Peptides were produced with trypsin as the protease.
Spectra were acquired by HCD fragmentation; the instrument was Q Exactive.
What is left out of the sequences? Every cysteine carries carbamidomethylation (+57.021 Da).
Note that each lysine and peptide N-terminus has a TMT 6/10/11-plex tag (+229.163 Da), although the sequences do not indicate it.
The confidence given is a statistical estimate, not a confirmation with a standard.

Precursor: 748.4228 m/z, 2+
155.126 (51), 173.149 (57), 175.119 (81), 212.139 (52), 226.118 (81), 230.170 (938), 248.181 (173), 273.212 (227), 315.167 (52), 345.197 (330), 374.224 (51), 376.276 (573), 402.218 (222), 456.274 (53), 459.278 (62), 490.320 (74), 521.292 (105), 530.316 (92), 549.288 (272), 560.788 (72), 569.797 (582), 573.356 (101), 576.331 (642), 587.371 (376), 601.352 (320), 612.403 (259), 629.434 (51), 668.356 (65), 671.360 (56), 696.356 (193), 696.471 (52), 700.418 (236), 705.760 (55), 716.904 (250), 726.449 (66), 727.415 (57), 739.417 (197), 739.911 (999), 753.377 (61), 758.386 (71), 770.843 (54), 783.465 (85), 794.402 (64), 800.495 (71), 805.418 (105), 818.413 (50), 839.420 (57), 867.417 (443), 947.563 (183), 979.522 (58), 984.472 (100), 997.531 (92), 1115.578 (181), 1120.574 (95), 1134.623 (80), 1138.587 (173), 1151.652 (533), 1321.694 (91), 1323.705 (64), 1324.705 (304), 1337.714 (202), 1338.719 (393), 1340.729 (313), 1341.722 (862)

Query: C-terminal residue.
K = lysine.

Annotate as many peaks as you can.
376.276 y1; 629.434 y3; 800.495 y5; 947.563 y6; 1151.652 y8; 576.331 y8^2; 345.197 b1; 402.218 b2; 549.288 b3; 696.356 b4; 753.377 b5; 867.417 b6; 1120.574 b8; 560.788 b8^2; 612.403 y3-17; 726.449 y4-17; 783.465 y5-17; 1134.623 y8-17; 374.224 a2; 521.292 a3; 668.356 a4; 839.420 a6; 739.417 precursor-18^2; 739.911 precursor-17^2; 230.170 intact tag

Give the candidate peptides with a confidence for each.
- DGFFGNPRK, 0.99